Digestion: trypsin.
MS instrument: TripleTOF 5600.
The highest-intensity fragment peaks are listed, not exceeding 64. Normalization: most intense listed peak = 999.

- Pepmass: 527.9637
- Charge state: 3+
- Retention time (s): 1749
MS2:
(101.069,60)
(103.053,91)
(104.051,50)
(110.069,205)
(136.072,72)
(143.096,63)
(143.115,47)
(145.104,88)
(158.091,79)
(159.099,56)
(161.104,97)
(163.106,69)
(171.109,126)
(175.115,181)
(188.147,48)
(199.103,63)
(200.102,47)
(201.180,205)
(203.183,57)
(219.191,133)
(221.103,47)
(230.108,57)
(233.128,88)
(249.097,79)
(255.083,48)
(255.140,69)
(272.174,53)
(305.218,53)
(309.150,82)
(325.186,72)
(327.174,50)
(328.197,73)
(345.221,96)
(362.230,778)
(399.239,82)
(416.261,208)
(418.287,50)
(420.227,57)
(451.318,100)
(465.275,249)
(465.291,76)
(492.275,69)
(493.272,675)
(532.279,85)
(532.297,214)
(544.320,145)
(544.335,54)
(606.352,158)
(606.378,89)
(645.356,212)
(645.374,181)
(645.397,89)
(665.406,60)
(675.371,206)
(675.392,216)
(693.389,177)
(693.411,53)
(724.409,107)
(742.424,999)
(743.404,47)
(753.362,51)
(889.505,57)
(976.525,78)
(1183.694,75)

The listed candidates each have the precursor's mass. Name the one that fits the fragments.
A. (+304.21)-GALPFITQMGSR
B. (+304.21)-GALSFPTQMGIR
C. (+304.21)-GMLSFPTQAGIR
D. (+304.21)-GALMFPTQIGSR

Answer: C

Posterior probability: 99%
Fragment assignments:
imm(M) 104.051
y1-NH3 158.091
int QA 200.102
y3-NH3 328.197
y3 345.221
b1 362.230
y4-NH3 399.239
y4 416.261
a2 465.275
b2 493.272
y5 544.320
b3 606.352
y6 645.374
b4-H2O 675.371
b4 693.389
y7-H2O 724.409
y7 742.424
y8 889.505
y9 976.525